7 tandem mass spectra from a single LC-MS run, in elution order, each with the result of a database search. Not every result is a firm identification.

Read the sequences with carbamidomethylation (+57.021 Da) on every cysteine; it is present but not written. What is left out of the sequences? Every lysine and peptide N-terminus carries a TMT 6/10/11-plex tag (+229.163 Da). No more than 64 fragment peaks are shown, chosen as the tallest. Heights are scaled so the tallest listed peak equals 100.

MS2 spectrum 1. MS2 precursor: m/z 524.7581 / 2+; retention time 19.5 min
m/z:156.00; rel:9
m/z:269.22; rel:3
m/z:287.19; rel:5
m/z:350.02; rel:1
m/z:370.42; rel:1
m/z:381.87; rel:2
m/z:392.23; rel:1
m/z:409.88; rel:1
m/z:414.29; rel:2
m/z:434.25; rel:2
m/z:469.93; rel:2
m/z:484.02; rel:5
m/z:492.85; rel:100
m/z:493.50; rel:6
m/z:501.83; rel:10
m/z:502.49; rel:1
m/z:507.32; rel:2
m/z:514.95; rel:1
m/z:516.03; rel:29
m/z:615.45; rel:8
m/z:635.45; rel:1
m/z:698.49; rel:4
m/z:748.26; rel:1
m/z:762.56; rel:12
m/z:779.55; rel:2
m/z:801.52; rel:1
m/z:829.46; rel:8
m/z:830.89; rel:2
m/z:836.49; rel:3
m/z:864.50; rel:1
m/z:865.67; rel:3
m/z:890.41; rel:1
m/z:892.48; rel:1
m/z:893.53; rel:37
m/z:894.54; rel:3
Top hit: ALSNM[Oxidation]MH (confident, 99%)
Theoretical neutral mass: 1047.5044 Da
Ions assigned: 156.00 [y1], 269.22 [y2-H2O], 287.19 [y2], 434.25 [y3], 516.03 [parent-H2O(2+)], 615.45 [b4], 762.56 [b5], 893.53 [b6], 894.54 [b6+i]

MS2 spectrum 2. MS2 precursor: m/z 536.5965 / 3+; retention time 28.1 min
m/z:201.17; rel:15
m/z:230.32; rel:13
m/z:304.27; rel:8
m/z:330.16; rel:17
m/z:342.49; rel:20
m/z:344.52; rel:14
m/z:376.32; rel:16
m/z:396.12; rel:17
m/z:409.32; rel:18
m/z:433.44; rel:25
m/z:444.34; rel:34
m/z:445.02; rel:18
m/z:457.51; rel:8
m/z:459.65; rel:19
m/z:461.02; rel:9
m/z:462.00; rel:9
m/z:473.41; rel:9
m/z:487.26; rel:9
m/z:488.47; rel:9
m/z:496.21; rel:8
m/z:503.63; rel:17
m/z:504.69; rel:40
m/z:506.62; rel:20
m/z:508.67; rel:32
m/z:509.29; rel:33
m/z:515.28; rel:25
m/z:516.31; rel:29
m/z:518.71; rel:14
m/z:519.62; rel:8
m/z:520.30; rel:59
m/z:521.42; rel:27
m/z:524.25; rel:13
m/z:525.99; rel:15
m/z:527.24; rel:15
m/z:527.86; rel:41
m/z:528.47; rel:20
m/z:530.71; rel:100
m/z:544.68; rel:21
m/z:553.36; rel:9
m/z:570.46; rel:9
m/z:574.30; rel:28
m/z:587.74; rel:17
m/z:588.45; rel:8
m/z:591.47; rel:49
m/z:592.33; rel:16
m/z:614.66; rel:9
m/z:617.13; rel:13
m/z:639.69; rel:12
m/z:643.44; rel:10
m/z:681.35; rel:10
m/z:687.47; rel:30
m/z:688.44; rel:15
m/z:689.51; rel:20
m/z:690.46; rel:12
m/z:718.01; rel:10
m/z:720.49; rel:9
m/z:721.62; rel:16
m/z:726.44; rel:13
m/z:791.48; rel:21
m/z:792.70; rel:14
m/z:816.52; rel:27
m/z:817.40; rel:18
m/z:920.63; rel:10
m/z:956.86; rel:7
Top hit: TQDIEAEASEER isolated at M+1 (confident, 99%)
Theoretical neutral mass: 1605.7685 Da
Ions assigned: 304.27 [y2], 433.44 [y3], 444.34 [b6(2+)], 461.02 [y8(2+)], 520.30 [y4], 521.42 [y4+i], 530.71 [parent-H2O(3+)], 544.68 [b8(2+)], 574.30 [b3 or y5-NH3], 591.47 [y5], 592.33 [y5+i], 687.47 [b4], 688.44 [b4+i], 720.49 [y6], 791.48 [y7], 816.52 [b5], 817.40 [b5+i], 920.63 [y8]

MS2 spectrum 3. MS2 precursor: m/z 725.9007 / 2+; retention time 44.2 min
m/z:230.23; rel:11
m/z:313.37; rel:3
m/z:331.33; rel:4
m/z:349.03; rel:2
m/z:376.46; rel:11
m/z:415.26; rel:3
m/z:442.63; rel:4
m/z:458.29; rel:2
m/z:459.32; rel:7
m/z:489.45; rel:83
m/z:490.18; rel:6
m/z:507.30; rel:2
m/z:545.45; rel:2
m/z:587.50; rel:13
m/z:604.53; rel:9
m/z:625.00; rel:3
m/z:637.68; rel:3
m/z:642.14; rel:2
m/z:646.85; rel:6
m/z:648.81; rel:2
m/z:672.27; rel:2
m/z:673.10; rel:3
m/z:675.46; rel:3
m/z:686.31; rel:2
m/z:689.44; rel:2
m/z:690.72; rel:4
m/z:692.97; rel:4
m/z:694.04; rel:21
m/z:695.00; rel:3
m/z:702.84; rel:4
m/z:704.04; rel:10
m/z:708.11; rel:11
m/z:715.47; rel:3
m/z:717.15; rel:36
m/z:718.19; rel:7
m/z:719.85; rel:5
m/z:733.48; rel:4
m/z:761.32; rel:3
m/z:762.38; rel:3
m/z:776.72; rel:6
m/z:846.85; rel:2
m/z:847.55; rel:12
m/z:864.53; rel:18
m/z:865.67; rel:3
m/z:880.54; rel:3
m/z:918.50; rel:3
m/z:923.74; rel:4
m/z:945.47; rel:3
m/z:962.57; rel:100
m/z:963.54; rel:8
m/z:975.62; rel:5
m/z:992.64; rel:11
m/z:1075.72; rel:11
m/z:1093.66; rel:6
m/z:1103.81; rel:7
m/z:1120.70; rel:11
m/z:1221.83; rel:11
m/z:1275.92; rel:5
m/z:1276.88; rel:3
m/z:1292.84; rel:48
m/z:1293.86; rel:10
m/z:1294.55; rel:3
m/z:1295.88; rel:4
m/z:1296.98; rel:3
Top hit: TQQMEDLK (confident, 99%)
Theoretical neutral mass: 1449.7903 Da
Ions assigned: 331.33 [b1], 376.46 [y1], 459.32 [b2], 489.45 [y2], 587.50 [b3 or y3-NH3], 604.53 [y3], 715.47 [y4-H2O], 717.15 [parent-H2O(2+)], 733.48 [y4], 847.55 [b5], 864.53 [y5], 865.67 [y5+i], 945.47 [b6-NH3], 962.57 [b6], 963.54 [b6+i], 975.62 [y6-NH3], 992.64 [y6], 1075.72 [b7], 1120.70 [y7]

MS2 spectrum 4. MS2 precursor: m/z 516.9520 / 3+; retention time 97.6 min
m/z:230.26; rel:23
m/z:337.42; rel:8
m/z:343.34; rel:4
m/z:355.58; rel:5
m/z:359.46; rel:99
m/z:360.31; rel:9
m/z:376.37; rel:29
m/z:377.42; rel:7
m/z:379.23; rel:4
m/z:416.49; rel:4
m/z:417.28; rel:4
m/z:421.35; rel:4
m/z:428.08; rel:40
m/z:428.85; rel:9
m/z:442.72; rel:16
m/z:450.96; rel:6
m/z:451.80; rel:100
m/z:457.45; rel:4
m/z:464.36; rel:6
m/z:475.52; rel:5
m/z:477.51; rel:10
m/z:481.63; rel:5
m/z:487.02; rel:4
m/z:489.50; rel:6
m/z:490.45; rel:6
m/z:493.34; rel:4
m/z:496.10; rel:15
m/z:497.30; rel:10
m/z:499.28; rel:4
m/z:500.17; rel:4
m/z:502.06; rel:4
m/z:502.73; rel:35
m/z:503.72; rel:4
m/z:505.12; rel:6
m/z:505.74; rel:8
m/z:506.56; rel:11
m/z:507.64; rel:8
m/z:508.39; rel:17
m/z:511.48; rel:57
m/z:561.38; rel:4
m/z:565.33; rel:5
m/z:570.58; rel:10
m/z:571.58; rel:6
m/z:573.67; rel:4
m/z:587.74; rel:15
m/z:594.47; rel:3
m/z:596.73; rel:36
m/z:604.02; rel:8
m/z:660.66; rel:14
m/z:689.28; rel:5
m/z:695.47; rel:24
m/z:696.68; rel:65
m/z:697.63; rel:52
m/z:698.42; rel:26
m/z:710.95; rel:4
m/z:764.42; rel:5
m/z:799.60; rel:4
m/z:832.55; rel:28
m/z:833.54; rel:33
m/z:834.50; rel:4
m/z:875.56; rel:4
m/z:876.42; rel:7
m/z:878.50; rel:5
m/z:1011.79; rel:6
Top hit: LVQFDTSMK with a sodium ion in place of a proton (+21.982 Da) (unlocalised) (probable, 90%)
Ions assigned: 343.34 [b1], 359.46 [b4(2+)], 376.37 [y1], 377.42 [y1+i], 428.08 [b5(2+)], 570.58 [b3], 587.74 [b8(2+)], 594.47 [y3], 604.02 [y8(2+)], 695.47 [y4], 832.55 [y5]

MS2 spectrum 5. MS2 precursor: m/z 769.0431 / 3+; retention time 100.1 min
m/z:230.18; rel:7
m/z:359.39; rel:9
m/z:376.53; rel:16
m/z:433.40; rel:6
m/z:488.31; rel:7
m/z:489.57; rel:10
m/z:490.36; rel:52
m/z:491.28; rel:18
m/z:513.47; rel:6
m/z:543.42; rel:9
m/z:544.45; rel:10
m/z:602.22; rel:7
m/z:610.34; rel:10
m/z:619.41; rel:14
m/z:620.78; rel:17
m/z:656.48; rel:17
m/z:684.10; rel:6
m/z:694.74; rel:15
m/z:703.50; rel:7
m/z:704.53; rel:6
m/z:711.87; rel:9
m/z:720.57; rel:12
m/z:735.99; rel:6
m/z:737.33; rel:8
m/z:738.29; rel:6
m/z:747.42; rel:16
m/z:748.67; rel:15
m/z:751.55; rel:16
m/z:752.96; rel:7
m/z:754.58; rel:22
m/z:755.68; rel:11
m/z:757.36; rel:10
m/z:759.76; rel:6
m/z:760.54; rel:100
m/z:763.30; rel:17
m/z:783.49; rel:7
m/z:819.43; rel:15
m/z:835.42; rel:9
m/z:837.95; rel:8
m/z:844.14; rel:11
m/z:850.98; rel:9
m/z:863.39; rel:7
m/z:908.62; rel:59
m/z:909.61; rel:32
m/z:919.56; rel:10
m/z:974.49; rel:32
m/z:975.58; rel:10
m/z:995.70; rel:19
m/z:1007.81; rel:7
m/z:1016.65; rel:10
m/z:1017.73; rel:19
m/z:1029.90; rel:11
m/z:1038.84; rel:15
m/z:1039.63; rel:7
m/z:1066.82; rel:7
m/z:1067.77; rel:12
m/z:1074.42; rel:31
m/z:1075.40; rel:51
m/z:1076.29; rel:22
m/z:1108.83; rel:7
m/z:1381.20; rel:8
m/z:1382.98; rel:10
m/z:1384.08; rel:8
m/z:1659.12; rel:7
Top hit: EEMTVVWNAPEYDGGK + a sodium ion in place of a proton (+21.982 Da) (site open) (probable, 90%)
Ions assigned: 359.39 [b1 or y1-NH3], 376.53 [y1], 433.40 [y2], 488.31 [b2], 490.36 [y3], 491.28 [y3+i], 544.45 [y8(2+)], 619.41 [b3], 694.74 [y10(2+)], 720.57 [b4], 751.55 [y5-NH3], 760.54 [b11-H2O(2+)], 763.30 [parent-H2O(3+)], 819.43 [b5], 844.14 [y13(2+)], 850.98 [b12(2+)], 908.62 [b13(2+)], 919.56 [y6], 1016.65 [y7]

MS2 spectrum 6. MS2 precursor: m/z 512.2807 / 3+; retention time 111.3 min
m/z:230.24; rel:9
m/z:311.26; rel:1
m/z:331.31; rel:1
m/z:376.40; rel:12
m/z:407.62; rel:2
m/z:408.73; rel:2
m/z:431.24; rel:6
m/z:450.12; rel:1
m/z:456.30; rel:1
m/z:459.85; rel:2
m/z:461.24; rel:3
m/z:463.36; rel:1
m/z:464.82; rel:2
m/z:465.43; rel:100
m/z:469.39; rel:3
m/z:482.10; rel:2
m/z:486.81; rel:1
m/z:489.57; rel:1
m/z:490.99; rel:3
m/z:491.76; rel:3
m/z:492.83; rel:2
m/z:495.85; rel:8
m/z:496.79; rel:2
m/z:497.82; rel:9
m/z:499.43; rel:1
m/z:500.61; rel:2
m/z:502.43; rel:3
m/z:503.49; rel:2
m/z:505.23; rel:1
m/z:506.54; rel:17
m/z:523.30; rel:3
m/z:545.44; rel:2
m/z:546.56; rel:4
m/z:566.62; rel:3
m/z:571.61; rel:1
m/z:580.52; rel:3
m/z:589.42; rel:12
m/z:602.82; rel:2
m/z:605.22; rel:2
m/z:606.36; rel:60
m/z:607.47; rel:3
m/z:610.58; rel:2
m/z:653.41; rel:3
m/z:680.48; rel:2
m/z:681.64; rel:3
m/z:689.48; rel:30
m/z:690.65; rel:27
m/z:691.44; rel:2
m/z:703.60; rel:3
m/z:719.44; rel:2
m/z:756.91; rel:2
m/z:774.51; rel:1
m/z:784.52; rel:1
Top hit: none found

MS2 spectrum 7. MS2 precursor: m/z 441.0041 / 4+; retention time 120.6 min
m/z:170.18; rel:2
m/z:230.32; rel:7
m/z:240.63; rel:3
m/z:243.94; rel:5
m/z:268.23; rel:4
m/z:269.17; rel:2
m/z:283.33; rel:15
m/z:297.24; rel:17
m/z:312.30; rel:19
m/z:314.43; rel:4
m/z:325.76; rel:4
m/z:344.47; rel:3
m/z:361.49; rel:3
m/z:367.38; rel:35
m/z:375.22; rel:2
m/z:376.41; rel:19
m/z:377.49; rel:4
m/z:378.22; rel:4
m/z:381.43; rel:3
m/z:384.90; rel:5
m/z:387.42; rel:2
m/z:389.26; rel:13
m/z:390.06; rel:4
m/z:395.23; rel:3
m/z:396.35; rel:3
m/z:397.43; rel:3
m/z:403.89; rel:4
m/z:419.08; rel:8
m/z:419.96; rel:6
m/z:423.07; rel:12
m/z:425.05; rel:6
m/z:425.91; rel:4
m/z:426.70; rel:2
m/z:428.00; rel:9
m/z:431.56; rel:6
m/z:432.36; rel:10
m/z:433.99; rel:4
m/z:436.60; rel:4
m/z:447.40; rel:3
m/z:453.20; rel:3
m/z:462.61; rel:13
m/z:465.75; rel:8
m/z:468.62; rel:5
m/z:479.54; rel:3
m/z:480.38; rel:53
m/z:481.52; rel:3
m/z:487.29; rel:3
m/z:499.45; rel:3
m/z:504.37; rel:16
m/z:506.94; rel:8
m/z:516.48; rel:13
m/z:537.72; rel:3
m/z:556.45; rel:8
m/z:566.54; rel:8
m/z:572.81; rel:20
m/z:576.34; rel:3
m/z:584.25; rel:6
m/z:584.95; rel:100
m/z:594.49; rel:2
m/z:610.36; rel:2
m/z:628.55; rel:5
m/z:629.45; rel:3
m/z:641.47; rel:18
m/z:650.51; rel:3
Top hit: HLLGVEDLLQK, carrying a calcium ion in place of two protons (+37.947 Da) at an undetermined site (probable, 90%)
Ions assigned: 297.24 [b3(2+)], 367.38 [b1], 376.41 [y1], 377.49 [y1+i], 480.38 [b2], 481.52 [b2+i], 504.37 [y2], 516.48 [b7(2+)], 572.81 [b8(2+)], 584.95 [y8(2+)], 641.47 [y9(2+)], 650.51 [b4]

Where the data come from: Sampled organism(s): Mus musculus. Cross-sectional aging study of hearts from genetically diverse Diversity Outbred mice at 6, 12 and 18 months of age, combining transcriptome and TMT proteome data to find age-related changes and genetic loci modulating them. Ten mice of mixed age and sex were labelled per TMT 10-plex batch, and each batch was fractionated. Experimental condition: strain: Diversity Outbred; material: heart; mixed in run: 10 mice of ages 6, 12 and 18 months, both sexes. The enzyme used for digestion was trypsin. Precursors were fragmented using CID; instrument: Orbitrap Fusion. Low-resolution MS/MS; allow 0.5 m/z on fragment masses.